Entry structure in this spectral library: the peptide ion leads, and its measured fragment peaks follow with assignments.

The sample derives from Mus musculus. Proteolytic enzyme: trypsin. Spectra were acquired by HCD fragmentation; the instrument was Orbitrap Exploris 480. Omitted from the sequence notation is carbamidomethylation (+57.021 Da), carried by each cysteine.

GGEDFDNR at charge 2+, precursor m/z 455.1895
795.3297, 100 y6 | 708.2977, 71 | 120.0807, 55 immonium F | 110.0713, 33 | 129.1021, 31 | 175.1187, 29 y1 | 666.2847, 27 y5 | 370.6885, 25 |
173.1287, 24 | 201.1234, 20 | 551.2563, 19 y4 | 490.2266, 16 | 483.2854, 15 | 482.2845, 15 | 289.1619, 15 y2 | 389.2511, 15 |
621.2625, 15 | 404.1914, 14 y3 | 761.2905, 13 | 115.0503, 13 b2 | 361.1835, 11 | 333.6603, 11 | 147.1132, 11 | 425.2628, 9 |
777.3162, 9 y6-H2O | 690.3116, 9 | 488.3219, 9 | 759.3072, 8 | 643.3141, 8 | 445.7256, 8 | 393.1518, 8 | 183.1123, 7 |
130.0861, 7 | 547.2587, 7 | 421.1459, 7 | 136.0755, 7 | 191.1175, 6 | 282.1643, 6 | 288.2024, 5 | 312.1775, 5 |
143.1177, 5 | 492.2188, 5 | 752.4449, 5 | 740.3681, 5 | 187.0703, 4 | 244.0926, 4 b3 | 191.0844, 4 | 313.1928, 4 |
743.2815, 4 | 433.2078, 4 | 735.4194, 4 | 270.1452, 4 | 362.1820, 4 | 157.0959, 4 | 227.0662, 4 | 159.0764, 4 |
384.2042, 3 | 258.1441, 3 | 130.0496, 3 | 112.0867, 3 immonium R-NH3 | 260.1953, 3 | 368.2131, 3 | 726.3394, 3 | 157.1335, 3
Match probability: 99%

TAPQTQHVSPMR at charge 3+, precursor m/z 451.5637
145.0972, 100 a2 | 590.7988, 73 y10²⁺ | 394.2026, 70 y10³⁺ | 490.2444, 48 y4 | 674.3373, 39 | 173.0923, 35 b2 | 955.4789, 26 y8 | 199.1808, 25 |
589.3127, 23 y5 | 533.7617, 22 y9-NH3²⁺ | 226.1188, 21 int. PQ | 726.3716, 20 y6 | 175.1192, 19 y1 | 110.0713, 19 immonium H | 592.2857, 18 int. PQTQH | 403.2128, 17 y3 |
296.6458, 16 | 120.0809, 13 | 533.2659, 13 y9-H2O²⁺ | 478.2471, 12 y8²⁺ | 573.2791, 12 | 388.5271, 12 | 227.1754, 11 | 542.2720, 11 y9²⁺ |
854.4328, 11 y7 | 338.1765, 10 | 129.1023, 10 | 337.6711, 10 | 363.6899, 9 y6²⁺ | 475.2402, 9 | 115.0865, 9 | 603.2987, 9 |
581.7927, 8 y10-H2O²⁺ | 455.2248, 8 int. PQTQ | 394.7167, 8 | 283.1451, 8 | 136.0758, 8 | 282.6476, 8 | 787.4180, 7 | 198.1232, 7 int. PQ-CO |
346.1808, 7 | 691.3565, 6 int. PQTQHV | 604.3146, 5 | 564.2849, 5 | 327.1656, 5 int. PQT | 574.2710, 5 | 147.1127, 5 | 690.3561, 4 |
389.6941, 4 | 658.3639, 4 | 1083.5344, 4 y9 | 545.2827, 4 | 388.1993, 4 | 215.1393, 4 | 185.1644, 4 | 469.2371, 3 y8-H2O²⁺ |
773.3682, 3 | 380.6902, 3 | 754.3480, 3 | 395.2117, 3 | 419.2089, 3 y7-NH3²⁺ | 638.3495, 3 | 129.0657, 3 | 524.7561, 3
Match probability: 99%

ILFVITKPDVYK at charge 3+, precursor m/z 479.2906
187.1444, 100 | 743.4608, 84 | 742.4575, 69 | 199.1809, 35 a2 | 120.0809, 29 immonium F | 215.1394, 27 | 850.4705, 25 y7 | 219.1500, 23 |
963.5503, 21 y8 | 621.3255, 20 y5 | 147.1132, 17 y1 | 247.1454, 17 | 129.1026, 16 y1-H2O | 605.3444, 14 y10²⁺ | 646.3687, 14 | 261.1599, 13 |
671.4207, 13 | 861.4478, 12 | 227.1748, 12 b2 | 482.2797, 10 y8²⁺ | 136.0755, 10 immonium Y | 846.4822, 10 | 233.1643, 10 | 201.1241, 9 |
531.8129, 8 y9²⁺ | 661.8942, 8 y11²⁺ | 759.4539, 8 | 155.0821, 8 | 499.3009, 7 | 130.0862, 7 y1-NH3 | 175.1192, 7 | 749.4278, 7 y6 |
501.3130, 6 | 691.3473, 6 | 173.1287, 6 | 844.4634, 5 | 196.1450, 5 | 700.3411, 5 | 804.4318, 5 | 935.5549, 5 |
1062.6240, 5 y9 | 294.1803, 4 | 310.1764, 4 y2 | 197.1279, 4 | 471.7603, 4 | 230.1509, 4 | 965.5641, 4 | 614.3986, 4 |
296.1963, 4 | 489.2809, 4 | 772.4393, 4 | 743.2892, 3 | 360.2299, 3 int. LFV | 185.1646, 3 | 386.2147, 3 | 374.2474, 3 b3 |
702.9000, 3 | 471.2591, 3 | 933.4764, 3 | 524.2680, 3 y4 | 348.1877, 3 | 639.3724, 3 | 268.1673, 3 | 286.1773, 3
Match probability: 99%